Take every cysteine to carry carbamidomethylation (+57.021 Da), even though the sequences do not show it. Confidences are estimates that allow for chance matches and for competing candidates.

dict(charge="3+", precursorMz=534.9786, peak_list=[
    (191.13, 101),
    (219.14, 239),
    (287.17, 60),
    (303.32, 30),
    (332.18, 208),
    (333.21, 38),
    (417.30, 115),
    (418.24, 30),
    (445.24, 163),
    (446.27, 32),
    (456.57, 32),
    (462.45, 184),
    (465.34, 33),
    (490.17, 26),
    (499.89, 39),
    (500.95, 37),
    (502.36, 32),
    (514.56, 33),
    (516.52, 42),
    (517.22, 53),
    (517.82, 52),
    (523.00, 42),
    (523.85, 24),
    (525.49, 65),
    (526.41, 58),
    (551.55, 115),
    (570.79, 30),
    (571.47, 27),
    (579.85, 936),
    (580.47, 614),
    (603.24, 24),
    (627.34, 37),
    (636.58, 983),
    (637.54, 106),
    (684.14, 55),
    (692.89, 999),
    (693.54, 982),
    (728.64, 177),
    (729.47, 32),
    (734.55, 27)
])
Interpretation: FALIGTAGVVELEKR - 99%
Mods: none; Precursor error: -0.1 ppm; Explained intensity: 63%; Backbone bonds with an ion: 7 of 14; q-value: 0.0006; From protein: Uncharacterized protein (CHLRE_09g394350v5, A0A2K3DDA3); Residues: 623-637; Stretches of unproven order: A7-E13, K14-R15
Ion assignments:
a2+	191.13
b2+	219.14
y2+	303.32
b3+	332.18
a4+	417.30
b4+	445.24
b4+ isotope	446.27
y13+++	462.45
b5+	502.36
y10++	551.55
y11++	579.85
b6+	603.24
y12++	636.58
y13++	692.89
y14++	728.64

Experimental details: This one is from Chlamydomonas reinhardtii. Recorded for this sample: run type: fraction series; strain: UTEX 2337 (cell wall-less); material: whole cells; extract: nuclear extract (CelLytic PN kit); method: size exclusion fractionation (BioSep-SEC-s4000), Orbitrap Fusion; fraction: 27. Protease used: trypsin. Fragment tolerance: 0.5 m/z.